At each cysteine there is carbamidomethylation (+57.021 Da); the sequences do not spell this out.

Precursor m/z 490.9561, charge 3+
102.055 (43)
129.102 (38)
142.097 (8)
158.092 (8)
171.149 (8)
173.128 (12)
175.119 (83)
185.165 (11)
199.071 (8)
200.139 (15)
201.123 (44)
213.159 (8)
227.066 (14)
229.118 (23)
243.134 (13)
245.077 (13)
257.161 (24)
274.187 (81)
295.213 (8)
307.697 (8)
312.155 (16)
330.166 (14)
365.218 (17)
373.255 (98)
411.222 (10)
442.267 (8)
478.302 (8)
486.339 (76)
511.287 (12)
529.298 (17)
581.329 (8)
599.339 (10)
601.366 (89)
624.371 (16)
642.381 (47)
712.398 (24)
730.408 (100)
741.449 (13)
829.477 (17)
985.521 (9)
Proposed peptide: AKLESLVEDLVVR
Probability: 98%
Modifications: none
Calculated monoisotopic mass: 1469.8453 Da
Explained intensity: 90%
Bond coverage: 10 of 12
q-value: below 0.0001
From protein: Chaperone protein DnaK (dnaK, B6EKA1)
Location: 302-314
Organism: Aliivibrio salmonicida
Residues whose order the peaks leave open: A1-K2, L3-E4
Explained peaks: 102.055 is imm E, 158.092 is y1-NH3+, 173.128 is internal-SL-CO, 175.119 is y1+, 185.165 is internal-LV-CO, 200.139 is b2+, 201.123 is internal-SL, 213.159 is internal-LV, 227.066 is internal-ED-H2O, 229.118 is internal-VE, 243.134 is internal-LE, 245.077 is internal-ED, 257.161 is y2-NH3+, 274.187 is y2+, 295.213 is b3-H2O+, 312.155 is internal-LES-H2O, 330.166 is internal-LES, 373.255 is y3+, 442.267 is b4+, 486.339 is y4+, 511.287 is b5-H2O+, 529.298 is b5+, 599.339 is b11++, 601.366 is y5+, 624.371 is b6-H2O+, 642.381 is b6+, 712.398 is y6-H2O+, 730.408 is y6+, 741.449 is b7+, 829.477 is y7+, 985.521 is b9+

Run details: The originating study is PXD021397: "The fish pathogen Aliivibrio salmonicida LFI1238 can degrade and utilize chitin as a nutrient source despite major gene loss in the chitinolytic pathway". This one is from Aliivibrio salmonicida LFI1238. The sample: strain: LFI1238; medium: minimal medium with 1% beta-chitin as sole carbon source; time: mid-exponential phase. Protein digestion was performed with trypsin. Instrument used: Q Exactive. Fragmentation used: HCD.